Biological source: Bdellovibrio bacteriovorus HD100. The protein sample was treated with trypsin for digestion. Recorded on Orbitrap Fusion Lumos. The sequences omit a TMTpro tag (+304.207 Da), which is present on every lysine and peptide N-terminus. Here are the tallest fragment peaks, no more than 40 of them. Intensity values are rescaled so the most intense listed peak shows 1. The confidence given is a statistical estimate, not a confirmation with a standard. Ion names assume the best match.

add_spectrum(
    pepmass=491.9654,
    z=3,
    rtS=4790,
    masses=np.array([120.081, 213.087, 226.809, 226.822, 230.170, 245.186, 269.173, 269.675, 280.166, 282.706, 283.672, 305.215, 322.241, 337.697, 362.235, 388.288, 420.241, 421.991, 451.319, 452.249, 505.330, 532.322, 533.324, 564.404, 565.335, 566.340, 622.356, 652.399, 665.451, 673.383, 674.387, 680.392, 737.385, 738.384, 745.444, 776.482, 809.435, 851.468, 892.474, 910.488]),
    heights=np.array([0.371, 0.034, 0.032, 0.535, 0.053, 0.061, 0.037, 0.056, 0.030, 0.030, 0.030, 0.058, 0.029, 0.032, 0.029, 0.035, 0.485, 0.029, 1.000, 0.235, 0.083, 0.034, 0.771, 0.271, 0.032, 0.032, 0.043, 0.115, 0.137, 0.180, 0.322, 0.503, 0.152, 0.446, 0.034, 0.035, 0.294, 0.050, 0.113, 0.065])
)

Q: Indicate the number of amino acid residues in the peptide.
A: Length: 7 residues.

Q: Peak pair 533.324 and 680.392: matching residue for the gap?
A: It works out to 147.068, which fits phenylalanine (F) (residue mass 147.068).

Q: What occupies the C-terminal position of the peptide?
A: Residue: lysine (K).

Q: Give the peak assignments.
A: 120.081 = immonium F, 282.706 = y2++, 305.215 = cleaved tag, 420.241 = b1, 451.319 = y1, 505.330 = a2, 533.324 = b2, 564.404 = y2, 652.399 = a3, 665.451 = y3, 680.392 = b3, 776.482 = y4-H2O, 809.435 = b4, 892.474 = b5-H2O, 910.488 = b5

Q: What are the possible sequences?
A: DLFETLK (very strong)